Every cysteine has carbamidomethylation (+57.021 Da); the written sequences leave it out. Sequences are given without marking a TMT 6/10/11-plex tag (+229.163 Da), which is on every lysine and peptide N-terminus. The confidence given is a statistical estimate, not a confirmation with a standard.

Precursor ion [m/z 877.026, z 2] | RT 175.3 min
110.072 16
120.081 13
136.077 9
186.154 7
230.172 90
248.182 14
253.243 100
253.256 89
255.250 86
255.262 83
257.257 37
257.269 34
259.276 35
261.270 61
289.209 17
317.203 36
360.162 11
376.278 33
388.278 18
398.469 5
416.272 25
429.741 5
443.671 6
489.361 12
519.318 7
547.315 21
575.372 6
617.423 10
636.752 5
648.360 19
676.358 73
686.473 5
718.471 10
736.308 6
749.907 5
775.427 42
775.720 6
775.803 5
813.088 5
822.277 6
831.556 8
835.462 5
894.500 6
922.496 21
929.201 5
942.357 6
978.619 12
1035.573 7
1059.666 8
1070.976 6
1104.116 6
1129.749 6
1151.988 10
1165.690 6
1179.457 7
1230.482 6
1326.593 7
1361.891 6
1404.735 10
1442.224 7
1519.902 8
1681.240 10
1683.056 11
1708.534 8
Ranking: {"SVMEVFITQLK": 0.99}
Cleavages seen: 10 of 10
Source protein: Phosphatidylinositol glycan, class S (MGAL_10B050089, A0A8B6DEL7)
Order taken from the database: none
Peak labels:
110.072 16 ?
120.081 13 Imm-F
136.077 9 ?
186.154 7 ?
230.172 90 tag ion
248.182 14 ?
253.243 100 ?
253.256 89 ?
255.250 86 ?
255.262 83 ?
257.257 37 ?
257.269 34 ?
259.276 35 ?
261.270 61 ?
289.209 17 a1
317.203 36 b1
360.162 11 internal VME
376.278 33 y1
388.278 18 a2
398.469 5 ?
416.272 25 b2
429.741 5 ?
443.671 6 ?
489.361 12 y2
519.318 7 a3
547.315 21 b3
575.372 6 ?
617.423 10 y3
636.752 5 ?
648.360 19 a4
676.358 73 b4
686.473 5 ?
718.471 10 y4
736.308 6 ?
749.907 5 ?
775.427 42 b5
775.720 6 ?
775.803 5 ?
813.088 5 ?
822.277 6 ?
831.556 8 y5
835.462 5 ?
894.500 6 a6
922.496 21 b6
929.201 5 ?
942.357 6 ?
978.619 12 y6
1035.573 7 b7
1059.666 8 ?
1070.976 6 ?
1104.116 6 ?
1129.749 6 ?
1151.988 10 ?
1165.690 6 ?
1179.457 7 ?
1230.482 6 ?
1326.593 7 ?
1361.891 6 ?
1404.735 10 ?
1442.224 7 ?
1519.902 8 ?
1681.240 10 ?
1683.056 11 ?
1708.534 8 ?

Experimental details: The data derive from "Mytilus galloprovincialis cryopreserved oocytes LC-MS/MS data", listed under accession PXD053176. In terms of species, the sample is from Mytilus galloprovincialis. Experimental condition: material: oocytes; multiplexed conditions: seawater control, DMSO 1.5 M, ethylene glycol 1.5 M, each cryoprotectant with flash freezing or monitored slow freezing; fraction: 8. The sample was digested using trypsin. Recorded on LTQ Orbitrap Elite.